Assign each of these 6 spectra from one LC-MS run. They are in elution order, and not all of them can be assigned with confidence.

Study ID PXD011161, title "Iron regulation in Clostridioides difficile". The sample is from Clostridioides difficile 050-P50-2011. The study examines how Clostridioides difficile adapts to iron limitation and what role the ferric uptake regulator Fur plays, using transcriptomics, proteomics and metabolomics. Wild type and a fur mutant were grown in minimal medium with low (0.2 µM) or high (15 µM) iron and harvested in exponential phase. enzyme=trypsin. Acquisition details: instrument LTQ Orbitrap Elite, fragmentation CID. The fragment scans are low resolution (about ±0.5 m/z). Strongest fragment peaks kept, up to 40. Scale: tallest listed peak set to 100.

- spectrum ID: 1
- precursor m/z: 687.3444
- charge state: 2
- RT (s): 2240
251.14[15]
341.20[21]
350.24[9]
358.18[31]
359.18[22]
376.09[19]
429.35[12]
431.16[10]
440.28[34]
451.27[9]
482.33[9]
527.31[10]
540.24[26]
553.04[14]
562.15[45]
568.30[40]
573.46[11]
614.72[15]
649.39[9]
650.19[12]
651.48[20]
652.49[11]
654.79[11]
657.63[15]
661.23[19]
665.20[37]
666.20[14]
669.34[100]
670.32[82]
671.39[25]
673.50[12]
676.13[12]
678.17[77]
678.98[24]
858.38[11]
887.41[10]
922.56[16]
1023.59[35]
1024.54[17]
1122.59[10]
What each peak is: nothing assigned
Likeliest peptide: no peptide assigned

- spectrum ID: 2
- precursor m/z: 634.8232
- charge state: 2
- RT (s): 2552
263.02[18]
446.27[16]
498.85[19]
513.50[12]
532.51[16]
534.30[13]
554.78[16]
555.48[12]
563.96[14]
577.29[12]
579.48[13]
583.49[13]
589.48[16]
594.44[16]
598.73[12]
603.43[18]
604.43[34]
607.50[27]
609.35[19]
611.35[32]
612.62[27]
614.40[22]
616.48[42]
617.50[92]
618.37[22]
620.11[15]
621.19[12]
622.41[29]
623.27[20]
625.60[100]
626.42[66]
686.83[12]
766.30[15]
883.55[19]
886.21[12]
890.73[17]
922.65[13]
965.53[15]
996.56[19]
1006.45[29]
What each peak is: nothing assigned
Likeliest peptide: unassigned

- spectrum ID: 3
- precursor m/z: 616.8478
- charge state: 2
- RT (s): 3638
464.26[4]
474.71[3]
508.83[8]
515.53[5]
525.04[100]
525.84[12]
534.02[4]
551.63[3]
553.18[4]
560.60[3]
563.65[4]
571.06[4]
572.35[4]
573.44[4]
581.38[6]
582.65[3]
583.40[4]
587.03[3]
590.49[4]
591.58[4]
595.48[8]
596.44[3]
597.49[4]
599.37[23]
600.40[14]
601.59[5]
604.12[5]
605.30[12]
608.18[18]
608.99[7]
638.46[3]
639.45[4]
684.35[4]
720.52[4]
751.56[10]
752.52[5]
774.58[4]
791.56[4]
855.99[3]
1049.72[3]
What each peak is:
mz,ion
464.26,b5-H2O+
525.04,y10++
595.48,b6+
596.44,b6+ M+1
608.18,p-H2O++
638.46,y6+
751.56,y7+
752.52,y7+ M+1
Likeliest peptide: LAPSILSADFAK (tentative, 45%)

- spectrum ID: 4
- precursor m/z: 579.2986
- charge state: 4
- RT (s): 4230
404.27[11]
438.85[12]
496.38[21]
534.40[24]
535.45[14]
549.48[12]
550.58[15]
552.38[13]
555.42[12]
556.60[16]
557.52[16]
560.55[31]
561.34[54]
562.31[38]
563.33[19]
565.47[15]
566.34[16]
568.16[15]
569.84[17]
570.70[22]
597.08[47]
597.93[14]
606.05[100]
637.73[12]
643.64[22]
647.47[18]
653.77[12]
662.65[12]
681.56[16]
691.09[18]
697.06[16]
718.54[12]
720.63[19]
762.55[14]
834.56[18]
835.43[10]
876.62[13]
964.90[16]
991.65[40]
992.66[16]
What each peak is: nothing assigned
Likeliest peptide: no peptide assigned

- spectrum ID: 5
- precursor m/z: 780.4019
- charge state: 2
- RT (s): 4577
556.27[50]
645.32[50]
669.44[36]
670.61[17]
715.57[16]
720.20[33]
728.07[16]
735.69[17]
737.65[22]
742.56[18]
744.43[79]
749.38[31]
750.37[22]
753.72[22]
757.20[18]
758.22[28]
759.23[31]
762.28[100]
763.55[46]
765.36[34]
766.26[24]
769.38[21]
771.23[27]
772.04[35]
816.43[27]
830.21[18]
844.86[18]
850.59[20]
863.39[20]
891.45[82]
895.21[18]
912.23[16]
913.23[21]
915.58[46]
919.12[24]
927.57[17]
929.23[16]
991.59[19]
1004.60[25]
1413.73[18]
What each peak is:
mz,ion
556.27,b5+
645.32,y6+
669.44,b6+
670.61,b6+ M+1
744.43,y7+
771.23,p-H2O++
816.43,b7+
891.45,y8+
915.58,b8+
1004.60,y9+
1413.73,b13+
Likeliest peptide: [-17.0265]-QTDLDLFVEQAGLK (good, 90%)

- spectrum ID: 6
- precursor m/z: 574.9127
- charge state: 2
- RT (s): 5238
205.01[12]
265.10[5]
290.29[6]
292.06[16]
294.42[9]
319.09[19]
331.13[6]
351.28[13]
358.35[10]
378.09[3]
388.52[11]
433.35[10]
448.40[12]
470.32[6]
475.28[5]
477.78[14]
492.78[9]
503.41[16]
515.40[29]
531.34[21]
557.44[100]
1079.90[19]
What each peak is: nothing assigned
Likeliest peptide: no reliable match